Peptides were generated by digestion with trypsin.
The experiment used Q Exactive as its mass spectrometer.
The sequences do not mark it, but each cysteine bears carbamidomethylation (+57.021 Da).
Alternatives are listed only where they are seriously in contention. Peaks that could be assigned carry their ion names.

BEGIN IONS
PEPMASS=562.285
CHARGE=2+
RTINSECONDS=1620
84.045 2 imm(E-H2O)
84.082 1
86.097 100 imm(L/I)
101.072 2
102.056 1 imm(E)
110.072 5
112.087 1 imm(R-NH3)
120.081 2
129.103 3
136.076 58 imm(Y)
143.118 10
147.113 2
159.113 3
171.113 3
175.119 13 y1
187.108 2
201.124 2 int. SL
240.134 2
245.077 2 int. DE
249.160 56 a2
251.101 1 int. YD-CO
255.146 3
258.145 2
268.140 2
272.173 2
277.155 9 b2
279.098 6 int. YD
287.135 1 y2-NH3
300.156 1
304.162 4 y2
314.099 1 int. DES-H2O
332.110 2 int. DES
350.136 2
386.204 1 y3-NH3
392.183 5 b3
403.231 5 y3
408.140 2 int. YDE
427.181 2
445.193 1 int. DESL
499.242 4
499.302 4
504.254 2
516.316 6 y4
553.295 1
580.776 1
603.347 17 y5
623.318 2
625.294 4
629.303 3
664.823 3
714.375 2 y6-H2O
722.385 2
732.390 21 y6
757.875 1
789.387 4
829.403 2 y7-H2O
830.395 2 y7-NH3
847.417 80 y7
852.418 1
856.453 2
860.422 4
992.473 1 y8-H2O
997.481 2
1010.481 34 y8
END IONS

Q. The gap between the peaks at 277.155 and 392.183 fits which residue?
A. The spacing of 115.028 matches aspartate (D), whose residue mass is 115.027.

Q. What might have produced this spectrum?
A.
#1 IYDESLVER (0.99)